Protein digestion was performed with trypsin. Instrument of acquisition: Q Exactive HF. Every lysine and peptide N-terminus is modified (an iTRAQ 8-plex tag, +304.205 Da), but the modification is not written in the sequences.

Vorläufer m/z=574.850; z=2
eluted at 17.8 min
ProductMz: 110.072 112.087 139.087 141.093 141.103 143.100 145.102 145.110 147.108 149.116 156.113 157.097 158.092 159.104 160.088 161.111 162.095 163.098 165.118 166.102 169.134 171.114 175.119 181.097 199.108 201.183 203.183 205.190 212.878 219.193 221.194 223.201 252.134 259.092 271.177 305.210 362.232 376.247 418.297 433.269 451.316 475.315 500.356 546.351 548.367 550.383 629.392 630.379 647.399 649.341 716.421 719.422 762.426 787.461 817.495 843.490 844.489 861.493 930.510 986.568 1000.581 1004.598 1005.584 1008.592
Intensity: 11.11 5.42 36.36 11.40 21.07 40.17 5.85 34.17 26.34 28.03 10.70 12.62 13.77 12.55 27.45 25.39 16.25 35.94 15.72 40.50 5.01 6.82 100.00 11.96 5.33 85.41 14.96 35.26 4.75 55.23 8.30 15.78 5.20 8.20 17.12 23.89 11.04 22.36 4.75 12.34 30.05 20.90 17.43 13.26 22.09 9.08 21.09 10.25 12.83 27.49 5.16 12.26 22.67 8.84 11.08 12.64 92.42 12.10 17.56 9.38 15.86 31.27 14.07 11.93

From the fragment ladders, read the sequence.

The neutral mass is 1147.685 Da for the 2+ precursor at m/z 574.850.

y-ion ladder, read starting at the C-terminus, from H2O plus a proton (19.018):
y1 175.119: +156.101 = R
y ion 500.356: +325.237 = a gap, left open
y ion 629.392: +129.036 = E
y ion 716.421: +87.029 = S
y ion 787.461: +71.040 = A
From: last y ion; to: whole peptide (MH+); difference: 361.23 = G with the terminal +304.21

Stepping through the b ions from the N-terminus, beginning from a proton (1.007):
b1 362.232: +361.225 = G with the terminal +304.21
b2 433.269: +71.037 = A
b4 649.341: +216.072 = a gap consistent with D + T, or E + S
b5 762.426: +113.085 = L/I
b6 861.493: +99.067 = V
MH+ - H2O - last b ion: 269.19 = a gap consistent with L/I + R

From b 861.493, y 175.119 and the neutral mass: 113.09 = L/I

The spectrum is assigned to GASEIVLR, calculated mass 1147.687 Da. Caveat: nothing in these steps tells L from I.

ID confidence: 99%
Fragment ions:
112.087,immonium R-NH3
158.092,y1-NH3
175.119,y1
271.177,y2-NH3
305.210,whole tag
362.232,b1
433.269,b2
500.356,y4
629.392,y5
649.341,b4
716.421,y6
762.426,b5
787.461,y7
843.490,b6-H2O
861.493,b6